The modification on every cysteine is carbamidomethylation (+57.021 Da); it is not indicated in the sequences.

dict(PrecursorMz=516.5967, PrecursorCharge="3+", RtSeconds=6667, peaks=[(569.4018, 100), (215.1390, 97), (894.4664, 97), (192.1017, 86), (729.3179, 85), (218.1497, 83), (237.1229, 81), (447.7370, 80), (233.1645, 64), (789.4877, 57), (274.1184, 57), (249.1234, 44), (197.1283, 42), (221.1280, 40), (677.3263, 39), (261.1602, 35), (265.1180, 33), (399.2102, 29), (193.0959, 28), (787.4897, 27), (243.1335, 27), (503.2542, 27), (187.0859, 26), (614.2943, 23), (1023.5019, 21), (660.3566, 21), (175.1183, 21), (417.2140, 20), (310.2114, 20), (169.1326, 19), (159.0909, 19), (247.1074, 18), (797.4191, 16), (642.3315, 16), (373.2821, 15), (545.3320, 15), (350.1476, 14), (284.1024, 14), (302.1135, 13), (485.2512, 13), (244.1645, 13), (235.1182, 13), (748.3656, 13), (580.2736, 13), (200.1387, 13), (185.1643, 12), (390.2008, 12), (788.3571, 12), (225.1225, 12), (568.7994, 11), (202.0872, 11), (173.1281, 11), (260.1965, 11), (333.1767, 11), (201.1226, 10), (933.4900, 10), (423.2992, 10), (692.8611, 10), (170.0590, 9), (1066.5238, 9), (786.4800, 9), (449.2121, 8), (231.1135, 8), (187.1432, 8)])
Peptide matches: {"YTFLEPHDVLDAK": 0.99}
Calculated monoisotopic mass: 1546.7668 Da
Intensity explained: 36%
Bond coverage: 10 of 12
Protein match: 3-phosphoshikimate 1-carboxyvinyltransferase (aroA, O67494)
Position in protein: 76-88
Organism: Aquifex aeolicus
Measured neutral mass: 1546.768 Da
Stretches of unproven order: V9-L10, A12-K13
Identified fragments: y8 894.4664, y2 218.1497, a2 237.1229, y8^2 447.7370, PHDVLD internal 677.3263, b2 265.1180, y7^2 399.2102, y9-H2O^2 503.2542, y9 1023.5019, y6 660.3566, b2-H2O 247.1074, y7 797.4191, y11^2 642.3315, y5 545.3320, PHD internal 350.1476, y2-H2O 200.1387, y7-H2O^2 390.2008, y10^2 568.7994, y3 333.1767, y2-NH3 201.1226, y12^2 692.8611, PHDV internal 449.2121

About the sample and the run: The sample was taken from Aquifex aeolicus. Recorded for this sample: strain: VF5; material: cells; medium: SME mineral medium with thiosulfate under H2/CO2; time: late exponential phase; extract: total protein extract (5% SDS), S-Trap digestion. The digesting enzyme was trypsin. Instrument: Q Exactive, HCD.